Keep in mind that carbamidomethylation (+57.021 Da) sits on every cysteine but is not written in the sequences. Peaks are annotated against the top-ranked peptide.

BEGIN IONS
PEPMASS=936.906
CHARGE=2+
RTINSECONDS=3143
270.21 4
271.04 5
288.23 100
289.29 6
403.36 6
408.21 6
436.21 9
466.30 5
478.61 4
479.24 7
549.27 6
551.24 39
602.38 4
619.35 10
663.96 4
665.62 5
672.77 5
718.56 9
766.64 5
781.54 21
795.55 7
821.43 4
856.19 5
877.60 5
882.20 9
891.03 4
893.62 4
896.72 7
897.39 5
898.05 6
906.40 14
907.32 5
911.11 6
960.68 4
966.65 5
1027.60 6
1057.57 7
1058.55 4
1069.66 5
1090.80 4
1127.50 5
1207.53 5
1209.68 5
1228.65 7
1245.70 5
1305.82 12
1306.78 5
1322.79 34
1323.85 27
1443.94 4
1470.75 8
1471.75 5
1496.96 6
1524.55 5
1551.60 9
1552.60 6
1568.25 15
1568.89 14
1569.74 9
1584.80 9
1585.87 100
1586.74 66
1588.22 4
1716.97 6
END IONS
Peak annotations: nothing assigned
Ranked matches: none found
Observed mass: 1871.797 Da

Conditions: The analysed material came from Ovis aries. The study examines how chronic oral bisphenol S exposure (0 or 50 µg/kg/day) affects the granulosa cell proteome of ewes on restricted or well-fed diets, in a 2x2 design with 4 pooled biological replicates per group. Sample conditions: strain: Ile-de-France; material: granulosa cells from preovulatory follicles; fraction: gel band 3. The peptides come from proteins digested with trypsin. Mass spectrometer: LTQ Orbitrap Velos. Expect fragment mass errors of up to 0.5 m/z.